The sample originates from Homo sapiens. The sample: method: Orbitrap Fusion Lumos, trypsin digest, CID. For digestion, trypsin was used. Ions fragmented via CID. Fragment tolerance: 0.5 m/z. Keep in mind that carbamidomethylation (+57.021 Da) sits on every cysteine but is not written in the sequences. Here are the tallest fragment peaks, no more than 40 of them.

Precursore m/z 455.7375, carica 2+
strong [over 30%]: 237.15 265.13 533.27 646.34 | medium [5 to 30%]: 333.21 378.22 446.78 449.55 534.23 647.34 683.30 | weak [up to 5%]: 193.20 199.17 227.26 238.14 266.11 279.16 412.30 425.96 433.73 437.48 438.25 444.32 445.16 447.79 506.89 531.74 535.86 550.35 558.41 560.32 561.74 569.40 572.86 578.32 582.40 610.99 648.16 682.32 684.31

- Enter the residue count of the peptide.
  The peptide has 7 residues.

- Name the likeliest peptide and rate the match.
  TYIAEWK (90%)

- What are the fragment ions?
  333.21 y_2 | 533.27 y_4 | 646.34 y_5 | 265.13 b_2 | 378.22 b_3 | 578.32 b_5 | 444.32 y_3-H2O | 237.15 a_2 | 446.78 prec-H2O^2 | 534.23 y_4+i | 647.34 y_5+i

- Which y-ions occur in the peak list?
  y2, y4 and y5.

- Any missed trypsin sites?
  Missed sites: 0.

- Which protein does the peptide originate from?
  Mannosyl-oligosaccharide 1,2-alpha-mannosidase IA (MAN1A1, P33908), residues 457 to 463.

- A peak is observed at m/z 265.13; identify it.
  The peak at m/z 265.13 belongs to b_2, i.e. the first 2 residues (TY), charge 1+.